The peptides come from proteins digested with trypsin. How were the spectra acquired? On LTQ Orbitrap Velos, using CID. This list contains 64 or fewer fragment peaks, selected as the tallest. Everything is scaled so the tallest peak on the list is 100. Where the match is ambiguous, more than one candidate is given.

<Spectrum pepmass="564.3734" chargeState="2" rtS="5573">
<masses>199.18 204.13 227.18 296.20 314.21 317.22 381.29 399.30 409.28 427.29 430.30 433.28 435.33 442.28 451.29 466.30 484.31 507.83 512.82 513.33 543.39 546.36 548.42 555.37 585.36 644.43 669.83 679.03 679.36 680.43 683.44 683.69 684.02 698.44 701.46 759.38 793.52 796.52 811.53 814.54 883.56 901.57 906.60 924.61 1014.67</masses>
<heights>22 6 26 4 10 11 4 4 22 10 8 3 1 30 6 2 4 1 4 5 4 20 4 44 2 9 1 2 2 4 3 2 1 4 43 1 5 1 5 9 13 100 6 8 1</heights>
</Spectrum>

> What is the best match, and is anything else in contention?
{"LLSLGTIILGK": "99%"}

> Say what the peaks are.
204.13 -> y2, 317.22 -> y3, 430.30 -> y4, 543.39 -> y5, 644.43 -> y6, 701.46 -> y7, 814.54 -> y8, 901.57 -> y9, 451.29 -> y9^2, 507.83 -> y10^2, 227.18 -> b2, 314.21 -> b3, 427.29 -> b4, 484.31 -> b5, 585.36 -> b6, 698.44 -> b7, 811.53 -> b8, 924.61 -> b9, 683.44 -> y7-H2O, 796.52 -> y8-H2O, 883.56 -> y9-H2O, 442.28 -> y9-H2O^2, 296.20 -> b3-H2O, 409.28 -> b4-H2O, 466.30 -> b5-H2O, 680.43 -> b7-H2O, 793.52 -> b8-H2O, 906.60 -> b9-H2O, 199.18 -> a2, 399.30 -> a4, 555.37 -> precursor-H2O^2

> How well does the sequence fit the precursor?
-0.3 ppm, based on a calculated m/z of 564.3735.

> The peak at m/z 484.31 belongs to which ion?
The ion b5 accounts for m/z 484.31: the first 5 residues (LLSLG), charge 1+.